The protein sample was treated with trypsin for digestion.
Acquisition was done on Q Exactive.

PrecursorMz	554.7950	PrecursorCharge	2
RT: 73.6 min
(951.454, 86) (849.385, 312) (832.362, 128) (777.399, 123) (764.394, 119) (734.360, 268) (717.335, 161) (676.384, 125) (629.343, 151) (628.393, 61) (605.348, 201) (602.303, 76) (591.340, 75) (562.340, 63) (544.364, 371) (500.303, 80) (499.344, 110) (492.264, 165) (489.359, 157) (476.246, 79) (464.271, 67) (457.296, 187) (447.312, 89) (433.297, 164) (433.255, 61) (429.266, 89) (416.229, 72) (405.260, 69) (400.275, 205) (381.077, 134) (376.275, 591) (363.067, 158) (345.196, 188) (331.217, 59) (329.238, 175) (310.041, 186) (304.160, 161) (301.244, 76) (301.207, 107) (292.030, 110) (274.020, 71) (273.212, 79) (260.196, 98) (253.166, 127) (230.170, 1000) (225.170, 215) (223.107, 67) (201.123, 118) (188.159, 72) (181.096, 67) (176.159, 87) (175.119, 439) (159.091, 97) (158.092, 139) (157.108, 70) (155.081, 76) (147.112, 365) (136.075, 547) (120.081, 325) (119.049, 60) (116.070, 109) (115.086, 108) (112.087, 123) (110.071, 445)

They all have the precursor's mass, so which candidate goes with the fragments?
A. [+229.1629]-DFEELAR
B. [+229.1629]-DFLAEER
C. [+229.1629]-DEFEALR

Answer: B

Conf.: high
Interpreted peaks: immonium R-NH3 (112.09), immonium F (120.08), y1-H2O (157.11), y1-NH3 (158.09), y1 (175.12), whole tag (230.17), y2 (304.16), b1 (345.20), a2 (464.27), b2 (492.26), b3 (605.35), b4 (676.38), y6 (764.39)